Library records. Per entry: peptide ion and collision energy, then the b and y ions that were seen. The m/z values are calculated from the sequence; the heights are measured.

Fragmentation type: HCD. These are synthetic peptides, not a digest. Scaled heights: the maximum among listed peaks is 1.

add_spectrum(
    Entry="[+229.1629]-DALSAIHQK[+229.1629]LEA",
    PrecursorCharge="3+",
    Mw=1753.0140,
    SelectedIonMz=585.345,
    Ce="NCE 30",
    data={345.197: (0.05, "b_1"), 416.234: (0.04, "b_2"), 469.269: (0.60, "b_7^2+"), 477.782: (1.00, "y_6^2+"), 529.318: (0.09, "b_3"), 533.298: (0.42, "b_8^2+"), 534.324: (0.11, "y_7^2+"), 569.843: (0.02, "y_8^2+"), 613.359: (0.02, "y_9^2+"), 616.350: (0.13, "b_4"), 687.387: (0.58, "b_5"), 689.440: (0.36, "y_4"), 705.419: (0.02, "y_11^2+"), 711.927: (0.02, "b_9^2+"), 800.472: (0.67, "b_6"), 817.498: (0.42, "y_5"), 937.530: (0.02, "b_7"), 954.557: (0.18, "y_6")}
)

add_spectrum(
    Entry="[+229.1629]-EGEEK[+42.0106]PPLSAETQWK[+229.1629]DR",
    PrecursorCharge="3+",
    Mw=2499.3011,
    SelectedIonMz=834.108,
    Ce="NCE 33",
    data={175.119: (0.66, "y_1"), 290.146: (0.04, "y_2"), 359.213: (0.21, "b_1"), 416.234: (0.05, "b_2"), 417.245: (0.07, "y_4^2+"), 422.716: (0.25, "b_5^2+"), 471.243: (0.16, "b_6^2+"), 481.274: (0.03, "y_5^2+"), 519.769: (0.04, "b_7^2+"), 531.798: (0.29, "y_6^2+"), 545.277: (0.15, "b_3"), 596.320: (0.04, "y_7^2+"), 619.827: (0.04, "b_9^2+"), 631.838: (0.02, "y_8^2+"), 647.404: (0.03, "y_3"), 674.319: (0.25, "b_4"), 675.354: (0.14, "y_9^2+"), 780.423: (0.13, "y_11^2+"), 828.949: (0.96, "y_12^2+"), 833.483: (0.75, "y_4"), 844.425: (1.00, "b_5"), 914.002: (0.14, "y_13^2+"), 941.478: (0.03, "b_6"), 961.542: (0.04, "y_5"), 978.523: (0.06, "y_14^2+"), 1062.589: (0.08, "y_6"), 1071.555: (0.14, "y_16^2+"), 1151.615: (0.05, "b_8"), 1163.602: (0.35, "b_16^2+"), 1191.632: (0.04, "y_7"), 1262.669: (0.05, "y_8"), 1349.701: (0.11, "y_9"), 1438.726: (0.03, "b_11"), 1559.838: (0.05, "y_11"), 1656.891: (0.05, "y_12")}
)

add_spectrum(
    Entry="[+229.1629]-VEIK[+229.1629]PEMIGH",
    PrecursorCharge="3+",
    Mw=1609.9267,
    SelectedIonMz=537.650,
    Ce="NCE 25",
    data={156.077: (0.71, "y_1"), 213.098: (0.51, "y_2"), 326.182: (0.08, "y_3"), 329.239: (0.02, "b_1"), 457.223: (0.03, "y_4"), 458.281: (0.02, "b_2"), 464.815: (0.22, "b_4^2+"), 520.792: (0.01, "y_7^2+"), 571.365: (0.01, "b_3"), 577.863: (0.23, "b_6^2+"), 643.383: (0.38, "b_7^2+"), 683.318: (0.04, "y_6"), 699.925: (0.56, "b_8^2+"), 728.436: (1.00, "b_9^2+")}
)

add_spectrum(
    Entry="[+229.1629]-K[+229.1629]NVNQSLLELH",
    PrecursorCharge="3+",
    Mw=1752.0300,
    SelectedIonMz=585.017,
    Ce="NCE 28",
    data={156.077: (0.86, "y_1"), 269.161: (0.20, "y_2"), 294.218: (0.02, "b_1^2+"), 351.239: (0.01, "b_2^2+"), 398.203: (0.03, "y_3"), 400.773: (0.02, "b_3^2+"), 457.795: (0.02, "b_4^2+"), 511.287: (0.01, "y_4"), 521.824: (0.07, "b_5^2+"), 565.340: (0.17, "b_6^2+"), 621.882: (0.38, "b_7^2+"), 678.424: (0.36, "b_8^2+"), 742.945: (1.00, "b_9^2+"), 799.488: (0.37, "b_10^2+")}
)

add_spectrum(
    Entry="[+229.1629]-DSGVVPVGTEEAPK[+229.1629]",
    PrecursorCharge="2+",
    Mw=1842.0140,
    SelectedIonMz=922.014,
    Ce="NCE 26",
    data={345.197: (0.12, "b_1"), 473.328: (0.50, "y_2"), 544.366: (0.19, "y_3"), 588.319: (0.38, "b_4"), 673.408: (0.06, "y_4"), 687.387: (1.00, "b_5"), 883.509: (0.12, "b_7"), 960.520: (0.19, "y_7"), 1156.641: (0.88, "y_9"), 1255.710: (0.12, "y_10"), 1299.663: (0.12, "b_11"), 1370.700: (0.19, "b_12")}
)

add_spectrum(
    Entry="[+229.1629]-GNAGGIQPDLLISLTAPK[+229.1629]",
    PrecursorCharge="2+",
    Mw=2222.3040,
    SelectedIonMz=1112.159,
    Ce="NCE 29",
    data={376.276: (0.48, "y_1"), 401.235: (0.05, "b_2"), 472.272: (0.05, "b_3"), 473.328: (1.00, "y_2"), 544.366: (0.21, "y_3"), 586.315: (0.07, "b_5"), 645.413: (0.18, "y_4"), 699.399: (0.25, "b_6"), 758.497: (0.09, "y_5"), 827.457: (0.63, "b_7"), 845.529: (0.26, "y_6"), 958.613: (0.10, "y_7"), 1039.537: (0.24, "b_9"), 1152.621: (0.13, "b_10"), 1184.782: (0.15, "y_9"), 1265.705: (0.20, "b_11"), 1378.789: (0.20, "b_12"), 1396.861: (0.26, "y_11"), 1465.821: (0.07, "b_13"), 1524.920: (0.06, "y_12"), 1578.905: (0.06, "b_14"), 1679.953: (0.08, "b_15"), 1750.990: (0.17, "b_16")}
)

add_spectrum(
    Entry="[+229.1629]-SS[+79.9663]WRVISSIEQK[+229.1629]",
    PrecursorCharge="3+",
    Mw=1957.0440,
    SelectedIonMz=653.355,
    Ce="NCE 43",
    data={317.202: (0.17, "b_1"), 376.276: (1.00, "y_1"), 413.694: (0.28, "b_4^2+"), 463.228: (0.07, "b_5^2+"), 484.201: (0.06, "b_2"), 504.334: (0.69, "y_2"), 633.377: (0.57, "y_3"), 644.893: (0.13, "y_9^2+"), 737.933: (0.27, "y_10^2+"), 746.461: (0.20, "y_4"), 833.493: (0.25, "y_5"), 920.525: (0.39, "y_6"), 1033.609: (0.12, "y_7"), 1132.677: (0.09, "y_8")}
)

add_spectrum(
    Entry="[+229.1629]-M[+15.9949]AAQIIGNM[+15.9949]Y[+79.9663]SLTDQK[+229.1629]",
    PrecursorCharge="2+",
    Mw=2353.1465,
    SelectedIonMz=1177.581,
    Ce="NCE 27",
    data={376.276: (0.36, "y_1"), 377.206: (0.12, "b_1"), 448.243: (0.11, "b_2"), 504.334: (1.00, "y_2"), 519.280: (0.21, "b_3"), 619.361: (0.14, "y_3"), 647.338: (0.25, "b_4"), 720.409: (0.16, "y_4"), 760.422: (0.44, "b_5"), 833.493: (0.07, "y_5"), 873.507: (0.54, "b_6"), 920.525: (0.11, "y_6"), 930.528: (0.12, "b_7"), 1044.571: (0.11, "b_8"), 1163.555: (0.07, "y_7"), 1310.590: (0.08, "y_8"), 1424.633: (0.07, "y_9"), 1481.654: (0.44, "y_10"), 1594.739: (0.18, "y_11"), 1707.823: (0.10, "y_12"), 1850.827: (0.12, "b_14")}
)

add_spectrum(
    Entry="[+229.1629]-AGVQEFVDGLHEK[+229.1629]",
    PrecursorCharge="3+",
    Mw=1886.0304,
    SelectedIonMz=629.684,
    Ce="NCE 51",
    data={120.081: (0.96, "immonium F"), 301.207: (0.30, "b_1"), 321.692: (0.12, "y_3^2+"), 358.229: (0.83, "b_2"), 376.276: (0.54, "y_1"), 457.297: (1.00, "b_3"), 505.318: (0.65, "y_2"), 585.356: (0.82, "b_4"), 642.377: (0.15, "y_3"), 714.398: (0.70, "b_5"), 755.461: (0.01, "y_4"), 812.483: (0.03, "y_5"), 861.467: (0.11, "b_6"), 927.510: (0.01, "y_6"), 960.535: (0.01, "b_7"), 1075.562: (0.04, "b_8"), 1132.584: (0.02, "b_9")}
)

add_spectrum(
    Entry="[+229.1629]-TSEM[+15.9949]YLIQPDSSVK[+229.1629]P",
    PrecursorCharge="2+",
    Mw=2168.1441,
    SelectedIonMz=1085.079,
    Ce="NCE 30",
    data={331.218: (0.11, "b_1"), 418.250: (0.10, "b_2"), 473.328: (0.47, "y_2"), 547.292: (0.20, "b_3"), 694.328: (0.10, "b_4"), 746.461: (0.57, "y_5"), 857.391: (0.15, "b_5"), 958.541: (0.95, "y_7"), 970.475: (0.31, "b_6"), 1027.548: (1.00, "b_14^2+"), 1083.559: (0.45, "b_7"), 1086.599: (0.38, "y_8"), 1199.683: (0.20, "y_9"), 1211.618: (0.37, "b_8"), 1312.767: (0.13, "y_10"), 1423.698: (0.13, "b_10"), 1475.831: (0.10, "y_11")}
)

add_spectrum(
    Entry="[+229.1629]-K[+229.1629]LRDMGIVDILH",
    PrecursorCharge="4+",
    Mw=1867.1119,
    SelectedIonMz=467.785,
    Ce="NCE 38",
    data={156.077: (1.00, "y_1"), 269.161: (0.08, "y_2"), 294.218: (0.03, "b_1^2+"), 324.552: (0.07, "b_4^3+"), 350.760: (0.04, "b_2^2+"), 382.245: (0.01, "y_3"), 387.239: (0.05, "b_6^3+"), 424.934: (0.05, "b_7^3+"), 428.810: (0.01, "b_3^2+"), 457.956: (0.06, "b_8^3+"), 486.324: (0.06, "b_4^2+"), 496.299: (0.56, "b_9^3+"), 497.272: (0.02, "y_4"), 580.355: (0.08, "b_6^2+"), 636.897: (0.09, "b_7^2+"), 686.431: (0.04, "b_8^2+"), 743.944: (0.59, "b_9^2+"), 800.486: (0.01, "b_10^2+")}
)

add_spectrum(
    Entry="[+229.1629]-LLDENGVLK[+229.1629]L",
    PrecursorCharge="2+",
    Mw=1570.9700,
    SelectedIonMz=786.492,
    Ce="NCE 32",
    data={343.254: (1.00, "b_1"), 456.338: (0.77, "b_2"), 489.360: (0.27, "y_2"), 571.365: (0.64, "b_3"), 602.444: (0.22, "y_3"), 700.408: (0.15, "b_4"), 701.512: (0.04, "y_4"), 720.945: (0.72, "b_9^2+"), 758.534: (0.14, "y_5"), 814.451: (0.08, "b_5"), 871.472: (0.06, "b_6"), 872.577: (0.11, "y_6"), 970.541: (0.12, "b_7"), 1001.619: (0.26, "y_7"), 1083.625: (0.08, "b_8"), 1116.646: (0.12, "y_8"), 1229.730: (0.16, "y_9")}
)